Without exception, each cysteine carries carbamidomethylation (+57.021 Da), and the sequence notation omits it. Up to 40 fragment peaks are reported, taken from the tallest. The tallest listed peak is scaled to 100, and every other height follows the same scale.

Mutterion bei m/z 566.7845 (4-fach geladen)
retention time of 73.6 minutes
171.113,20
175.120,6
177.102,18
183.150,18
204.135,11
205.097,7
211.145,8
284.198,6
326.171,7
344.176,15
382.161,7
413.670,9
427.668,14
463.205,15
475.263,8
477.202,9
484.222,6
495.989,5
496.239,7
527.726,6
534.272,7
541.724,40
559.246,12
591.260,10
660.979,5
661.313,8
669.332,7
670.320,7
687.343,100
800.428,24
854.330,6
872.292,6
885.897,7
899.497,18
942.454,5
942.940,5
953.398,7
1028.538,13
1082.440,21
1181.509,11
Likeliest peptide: GIIPLDAHCCVEVLPDRDGK
ID confidence: 0.99
Modified residues: only the fixed ones; Formula: C96H158N28O31S2; Cleavages seen: 9 of 19; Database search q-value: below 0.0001; Source protein: Differentially expressed in FDCP 6 homolog (DEF6, Q9H4E7); Protein positions: 258-277; Protein's organism: Homo sapiens; Neutral mass: 2263.109 Da; Residues the ladder does not order: G1-I2, P4-L5, D6-V11, P15-D16, R17-D18, G19-K20
Fragment annotation:
171.113,20 b(2)
175.120,6 ?
177.102,18 ?
183.150,18 int. IP-CO
204.135,11 y(2)
205.097,7 ?
211.145,8 int. IP
284.198,6 b(3)
326.171,7 int. PLD
344.176,15 y(6)²⁺
382.161,7 ?
413.670,9 ?
427.668,14 ?
463.205,15 ?
475.263,8 y(4)
477.202,9 ?
484.222,6 ?
495.989,5 y(17)⁴⁺
496.239,7 y(17)⁴⁺ M+1
527.726,6 ?
534.272,7 int. PLDAH
541.724,40 ?
559.246,12 ?
591.260,10 ?
660.979,5 y(17)³⁺
661.313,8 y(17)³⁺ M+1
669.332,7 y(6)-H2O
670.320,7 y(6)-NH3
687.343,100 y(6)
800.428,24 y(7)
854.330,6 ?
872.292,6 ?
885.897,7 y(15)²⁺
899.497,18 y(8)
942.454,5 ?
942.940,5 ?
953.398,7 ?
1028.538,13 y(9)
1082.440,21 ?
1181.509,11 ?

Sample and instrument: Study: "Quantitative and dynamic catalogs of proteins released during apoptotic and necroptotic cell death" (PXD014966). Material from Homo sapiens was analysed. Conditions of this sample: time: 7 h; method: label-free. Protease: trypsin. The fragmentation method was HCD.